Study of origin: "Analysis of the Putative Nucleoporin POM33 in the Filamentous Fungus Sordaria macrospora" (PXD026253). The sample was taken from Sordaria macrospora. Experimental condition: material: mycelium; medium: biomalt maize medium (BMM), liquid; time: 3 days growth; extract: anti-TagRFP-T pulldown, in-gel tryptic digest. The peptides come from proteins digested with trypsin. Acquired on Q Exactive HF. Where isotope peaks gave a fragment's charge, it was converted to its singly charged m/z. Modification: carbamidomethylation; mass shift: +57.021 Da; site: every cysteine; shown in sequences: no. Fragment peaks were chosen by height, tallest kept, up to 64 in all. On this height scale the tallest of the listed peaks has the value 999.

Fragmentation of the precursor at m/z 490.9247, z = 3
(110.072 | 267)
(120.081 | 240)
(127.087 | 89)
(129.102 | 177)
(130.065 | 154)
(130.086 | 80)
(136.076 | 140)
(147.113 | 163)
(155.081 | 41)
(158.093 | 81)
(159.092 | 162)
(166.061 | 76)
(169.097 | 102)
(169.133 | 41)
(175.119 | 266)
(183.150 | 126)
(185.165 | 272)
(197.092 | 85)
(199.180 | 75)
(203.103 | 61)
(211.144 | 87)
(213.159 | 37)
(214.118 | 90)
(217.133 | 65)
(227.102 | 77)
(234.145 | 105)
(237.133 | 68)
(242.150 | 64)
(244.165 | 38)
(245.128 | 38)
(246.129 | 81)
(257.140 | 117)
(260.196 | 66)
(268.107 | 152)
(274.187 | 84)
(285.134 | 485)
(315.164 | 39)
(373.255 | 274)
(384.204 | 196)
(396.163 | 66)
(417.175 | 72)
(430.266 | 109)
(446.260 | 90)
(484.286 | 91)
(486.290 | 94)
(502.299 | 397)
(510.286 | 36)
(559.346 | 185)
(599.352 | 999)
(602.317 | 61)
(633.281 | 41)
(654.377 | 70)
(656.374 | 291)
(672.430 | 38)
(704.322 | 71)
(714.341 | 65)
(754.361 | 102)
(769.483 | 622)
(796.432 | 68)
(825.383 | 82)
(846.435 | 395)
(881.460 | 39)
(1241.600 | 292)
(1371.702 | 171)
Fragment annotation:
ion	m/z
y5	599.352
b2	285.134
y4	502.299
y6	656.374
y3	373.255
imm H	110.072
y1	175.119
imm F	120.081
b3	384.204
imm W	159.092
a2	257.140
y4-H2O	484.286
internal GP-CO	127.087
y2	274.187
y1-NH3	158.093
internal PE	227.102
y8-H2O	796.432
internal HV	237.133
b6	714.341
internal GP	155.081
Call: FHVSWGTGPEVVR, probability 90%
PTMs: none
Calculated mass: 1469.7415 Da
Cleavages seen: 9 of 12
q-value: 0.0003
Source protein: FAD-dependent oxidoreductase 2 FAD-binding domain-containing protein (SMACR_03624, A0A8S8ZZ36)
Species: Sordaria macrospora
Precursor neutral mass: 1469.752 Da
Order not shown by the fragments: F1-H2, S4-G6